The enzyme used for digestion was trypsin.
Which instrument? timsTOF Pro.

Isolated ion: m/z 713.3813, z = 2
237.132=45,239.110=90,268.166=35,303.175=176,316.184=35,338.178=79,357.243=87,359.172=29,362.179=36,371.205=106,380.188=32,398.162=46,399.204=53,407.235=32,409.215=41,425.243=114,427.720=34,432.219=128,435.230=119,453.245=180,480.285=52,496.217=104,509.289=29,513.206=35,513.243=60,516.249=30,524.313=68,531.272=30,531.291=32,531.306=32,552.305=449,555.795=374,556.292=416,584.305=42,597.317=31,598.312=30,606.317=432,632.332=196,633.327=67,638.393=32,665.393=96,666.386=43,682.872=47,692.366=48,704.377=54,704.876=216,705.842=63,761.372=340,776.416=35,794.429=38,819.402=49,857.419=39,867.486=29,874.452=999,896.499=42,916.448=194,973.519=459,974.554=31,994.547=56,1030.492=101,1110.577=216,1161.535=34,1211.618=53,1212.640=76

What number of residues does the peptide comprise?
12 residues.

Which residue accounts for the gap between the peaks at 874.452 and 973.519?
The gap amounts to 99.067; the matching residue is valine (V) at residue mass 99.068.

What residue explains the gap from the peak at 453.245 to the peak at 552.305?
The match is valine (V): gap 99.060, residue mass 99.068.

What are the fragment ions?
303.175 = y2 +QR; 432.219 = y3 +E; 531.291 = y4 +V; 632.332 = y5 +T; 761.372 = y6 +E; 874.452 = y7 +L; 973.519 = y8 +V; 1110.577 = y9 +H; 555.795 = y9++; 1211.618 = y10 +T; 606.317 = y10++; 316.184 = b3 +TLT; 453.245 = b4 +H; 552.305 = b5 +V; 665.393 = b6 +L; 794.429 = b7 +E; 994.547 = b9 +TV; 857.419 = y7-NH3; 597.317 = y10-H2O++; 435.230 = b4-H2O; 776.416 = b7-H2O; 524.313 = a5; 704.377 = p-H2O++; 704.876 = p-NH3++; 237.132 = internal HV; 239.110 = internal TH; 338.178 = internal THV; 556.292 = y9++ iso1

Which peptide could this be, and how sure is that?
{"TLTHVLETVEQR": "99%"}

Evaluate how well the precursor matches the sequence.
Taking 713.3884 as the calculated m/z, the error equals -10.0 ppm.

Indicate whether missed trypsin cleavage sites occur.
None present.